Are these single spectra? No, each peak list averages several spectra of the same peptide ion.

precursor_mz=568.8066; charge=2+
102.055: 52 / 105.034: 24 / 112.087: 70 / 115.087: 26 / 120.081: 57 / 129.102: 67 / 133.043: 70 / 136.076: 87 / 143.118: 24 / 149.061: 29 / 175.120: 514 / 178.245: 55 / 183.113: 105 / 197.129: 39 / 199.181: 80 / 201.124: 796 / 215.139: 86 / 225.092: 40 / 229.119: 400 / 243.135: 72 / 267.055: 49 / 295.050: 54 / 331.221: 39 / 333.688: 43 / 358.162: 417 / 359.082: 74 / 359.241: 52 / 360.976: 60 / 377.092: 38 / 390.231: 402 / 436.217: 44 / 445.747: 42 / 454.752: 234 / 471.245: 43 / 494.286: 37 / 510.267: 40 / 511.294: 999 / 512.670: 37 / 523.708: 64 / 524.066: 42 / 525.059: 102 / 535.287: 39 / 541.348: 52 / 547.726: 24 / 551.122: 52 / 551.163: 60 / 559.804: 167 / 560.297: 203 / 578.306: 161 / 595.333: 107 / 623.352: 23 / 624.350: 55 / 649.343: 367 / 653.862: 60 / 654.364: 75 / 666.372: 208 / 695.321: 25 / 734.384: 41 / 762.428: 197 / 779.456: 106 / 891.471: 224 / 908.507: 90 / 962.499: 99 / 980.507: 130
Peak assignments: y1 +R 175.120 | y2 +R 331.221 | y3 +Y 494.286 | y4 +T 595.333 | y5 +A 666.372 | y5²⁺ 333.688 | y6 +I 779.456 | y6²⁺ 390.231 | y7²⁺ +E 454.752 | y8²⁺ +I 511.294 | b2 +DI 229.119 | b3 +E 358.162 | b4 +I 471.245 | b8 962.499 | y4-NH3 578.306 | y5-NH3 649.343 | y6-NH3 762.428 | y7-NH3 891.471 | y7-H2O²⁺ 445.747 | a2 201.124 | precursor-H2O²⁺ 559.804 | precursor-NH3²⁺ 560.297 | int(IE-CO) 215.139 | int(IE) 243.135 | immonium E 102.055 | immonium R-NH3 112.087 | immonium Y 136.076
Best candidate: DIEIATYRR
Posterior probability: 0.99
Elemental formula: C49H81N15O16; Intensity explained: 76%

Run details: The biological material was derived from Homo sapiens. Fragmentation: HCD.